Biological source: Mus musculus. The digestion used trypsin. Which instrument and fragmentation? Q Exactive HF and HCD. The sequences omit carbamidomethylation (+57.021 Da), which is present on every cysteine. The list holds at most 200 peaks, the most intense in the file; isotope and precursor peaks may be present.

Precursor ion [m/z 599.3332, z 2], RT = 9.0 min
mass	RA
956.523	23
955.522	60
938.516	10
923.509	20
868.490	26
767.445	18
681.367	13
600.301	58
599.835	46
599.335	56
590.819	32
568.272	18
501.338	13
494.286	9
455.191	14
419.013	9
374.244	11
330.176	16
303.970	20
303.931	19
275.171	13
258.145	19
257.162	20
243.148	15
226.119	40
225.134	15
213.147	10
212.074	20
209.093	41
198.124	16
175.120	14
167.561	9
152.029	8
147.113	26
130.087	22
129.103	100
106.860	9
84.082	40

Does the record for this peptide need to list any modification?
No.

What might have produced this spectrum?
NKSTHEILQK, 0.99

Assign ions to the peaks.
- 84.08: imm K-NH3
- 129.10: y1-H2O
- 130.09: y1-NH3
- 147.11: y1
- 225.13: b2-H2O
- 226.12: b2-NH3
- 243.15: b2
- 257.16: y2-H2O
- 258.15: y2-NH3
- 275.17: y2
- 330.18: b3
- 455.19: internal STHE
- 501.34: y4
- 590.82: parent-NH3²⁺
- 599.34: parent²⁺
- 599.84: parent²⁺ iso1
- 767.45: y6
- 868.49: y7
- 923.51: b8
- 955.52: y8
- 956.52: y8 iso1

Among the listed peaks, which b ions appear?
b2, b3 and b8.